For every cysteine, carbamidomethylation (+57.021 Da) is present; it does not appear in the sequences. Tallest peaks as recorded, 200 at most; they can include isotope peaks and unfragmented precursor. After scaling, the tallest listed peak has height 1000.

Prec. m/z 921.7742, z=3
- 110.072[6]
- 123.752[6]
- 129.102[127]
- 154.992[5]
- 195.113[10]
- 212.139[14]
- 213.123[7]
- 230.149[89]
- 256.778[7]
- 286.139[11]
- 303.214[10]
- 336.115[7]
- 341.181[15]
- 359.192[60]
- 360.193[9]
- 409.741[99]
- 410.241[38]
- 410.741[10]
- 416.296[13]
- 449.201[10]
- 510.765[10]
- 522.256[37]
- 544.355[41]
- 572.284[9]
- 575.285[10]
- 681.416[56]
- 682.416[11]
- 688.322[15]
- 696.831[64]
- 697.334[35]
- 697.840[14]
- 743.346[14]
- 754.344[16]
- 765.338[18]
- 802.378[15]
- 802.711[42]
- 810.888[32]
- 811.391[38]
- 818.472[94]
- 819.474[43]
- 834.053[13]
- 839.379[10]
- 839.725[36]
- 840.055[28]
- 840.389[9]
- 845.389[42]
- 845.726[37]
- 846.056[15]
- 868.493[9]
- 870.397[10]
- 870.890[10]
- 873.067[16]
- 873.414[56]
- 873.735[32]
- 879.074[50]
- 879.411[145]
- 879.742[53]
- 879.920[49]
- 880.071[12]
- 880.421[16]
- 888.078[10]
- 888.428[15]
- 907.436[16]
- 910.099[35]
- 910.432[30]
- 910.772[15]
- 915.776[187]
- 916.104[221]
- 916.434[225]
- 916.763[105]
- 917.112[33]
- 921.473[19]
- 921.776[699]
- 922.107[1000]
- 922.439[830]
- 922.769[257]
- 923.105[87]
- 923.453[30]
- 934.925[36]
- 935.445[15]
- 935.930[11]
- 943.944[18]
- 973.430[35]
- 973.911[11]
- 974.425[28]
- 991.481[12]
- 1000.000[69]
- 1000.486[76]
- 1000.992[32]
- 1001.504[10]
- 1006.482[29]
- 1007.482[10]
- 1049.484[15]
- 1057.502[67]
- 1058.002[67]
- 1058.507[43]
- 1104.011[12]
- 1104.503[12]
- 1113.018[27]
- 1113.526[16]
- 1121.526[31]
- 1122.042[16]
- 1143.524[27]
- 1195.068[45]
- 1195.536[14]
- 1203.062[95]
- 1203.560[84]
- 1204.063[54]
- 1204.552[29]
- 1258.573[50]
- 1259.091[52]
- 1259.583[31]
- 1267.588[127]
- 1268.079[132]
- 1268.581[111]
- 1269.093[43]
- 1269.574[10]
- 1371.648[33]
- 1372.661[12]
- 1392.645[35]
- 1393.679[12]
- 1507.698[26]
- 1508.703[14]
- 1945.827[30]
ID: TKEYQDLQHLDNEESDHHQLRK [very high, 99%]
Modified residues: none; Bonds covered: 17 of 21; Source protein: Asialoglycoprotein receptor 1 (ASGR1, P07306); Precursor neutral mass: 2762.301 Da; Residues whose order the peaks leave open: T1-K2, L7-Q8, S15-D16, R21-K22
Peak assignments:
110.07,imm. H
129.10,y1-H2O
212.14,b2-H2O
213.12,b2-NH3
230.15,b2
303.21,y2
341.18,b3-H2O
359.19,b3
360.19,b3 isotope
409.74,y6++
410.24,y6++ isotope
410.74,y6++ 2nd isotope
416.30,y3
510.77,y8++
522.26,b4
544.36,y4
572.28,b9++
575.29,y9++
681.42,y5
682.42,y5 isotope
688.32,y11-NH3++
696.83,y11++
697.33,y11++ isotope
697.84,y11++ 2nd isotope
743.35,b12++
754.34,y12++
765.34,b6
802.38,y13-NH3++
810.89,y13++
811.39,y13++ isotope
818.47,y6
819.47,y6 isotope
845.39,y20+++
845.73,y20+++ isotope
846.06,y20+++ 2nd isotope
870.40,y14-H2O++
879.41,y14++
879.92,y14++ isotope
880.42,y14++ 2nd isotope
915.78,parent-H2O+++
916.10,parent-H2O+++ isotope
916.43,parent-H2O+++ 2nd isotope
916.76,parent-H2O+++ 3rd isotope
921.78,parent+++
922.11,parent+++ isotope
922.44,parent+++ 2nd isotope
922.77,parent+++ 3rd isotope
934.93,y15-NH3++
973.43,b16++
991.48,y16-NH3++
1000.00,y16++
1006.48,b8
1007.48,b8 isotope
1057.50,y17++
1058.00,y17++ isotope
1058.51,y17++ 2nd isotope
1113.02,y18-NH3++
1113.53,y18-NH3++ isotope
1121.53,y18++
1143.52,b9
1203.06,y19++
1203.56,y19++ isotope
1204.06,y19++ 2nd isotope
1258.57,y20-H2O++
1259.09,y20-NH3++
1259.58,y20-NH3++ isotope
1267.59,y20++
1268.08,y20++ isotope
1268.58,y20++ 2nd isotope
1269.09,y20++ 3rd isotope
1371.65,b11
1372.66,b11 isotope
1392.65,y11
1507.70,y12
1508.70,y12 isotope
1945.83,b16

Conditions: The origin of the sample is Homo sapiens. Enzyme used for proteolysis: trypsin. Fragment ions were generated by HCD.